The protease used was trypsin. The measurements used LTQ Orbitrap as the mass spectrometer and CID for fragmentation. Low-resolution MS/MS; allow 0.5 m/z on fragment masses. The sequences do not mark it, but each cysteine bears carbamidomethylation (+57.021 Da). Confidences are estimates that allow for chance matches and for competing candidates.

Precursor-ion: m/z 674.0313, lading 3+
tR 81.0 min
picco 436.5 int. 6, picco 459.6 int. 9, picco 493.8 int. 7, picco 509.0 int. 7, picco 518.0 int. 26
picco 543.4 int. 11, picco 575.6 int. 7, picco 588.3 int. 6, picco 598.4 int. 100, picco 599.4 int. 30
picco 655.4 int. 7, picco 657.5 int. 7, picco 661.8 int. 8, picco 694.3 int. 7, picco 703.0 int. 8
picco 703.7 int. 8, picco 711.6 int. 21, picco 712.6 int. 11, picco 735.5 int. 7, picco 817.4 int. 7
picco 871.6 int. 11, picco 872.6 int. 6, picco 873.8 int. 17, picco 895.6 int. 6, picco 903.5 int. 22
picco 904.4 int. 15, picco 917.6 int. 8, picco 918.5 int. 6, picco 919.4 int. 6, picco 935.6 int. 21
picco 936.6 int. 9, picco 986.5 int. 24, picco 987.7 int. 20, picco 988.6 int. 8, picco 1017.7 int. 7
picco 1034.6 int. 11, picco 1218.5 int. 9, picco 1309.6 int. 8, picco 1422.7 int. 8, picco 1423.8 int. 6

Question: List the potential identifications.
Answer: TLTGNTFSLVDCIPLLQK
P(correct): 0.99

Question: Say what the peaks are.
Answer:
- y7++, 436.5
- b9-H2O++, 459.6
- y8++, 493.8
- b10-H2O++, 509.0
- b10++, 518.0
- y9++, 543.4
- b11++, 575.6
- b6+, 588.3
- y5+, 598.4
- y5+ 13C, 599.4
- b12++, 655.4
- b13-H2O++, 703.0
- y6+, 711.6
- y6+ 13C, 712.6
- b7+, 735.5
- y7+, 871.6
- y7+ 13C, 872.6
- b16++, 873.8
- y16++, 903.5
- b9+, 935.6
- b9+ 13C, 936.6
- y8+, 986.5
- b10+, 1034.6
- b12+, 1309.6
- b13+, 1422.7
- b13+ 13C, 1423.8

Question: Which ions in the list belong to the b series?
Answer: b6, b7, b9, b10, b11, b12, b13 and b16.

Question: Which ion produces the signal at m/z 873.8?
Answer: m/z 873.8 is identified as b16++, representing the first 16 residues (TLTGNTFSLVDCIPLL), charge 2+.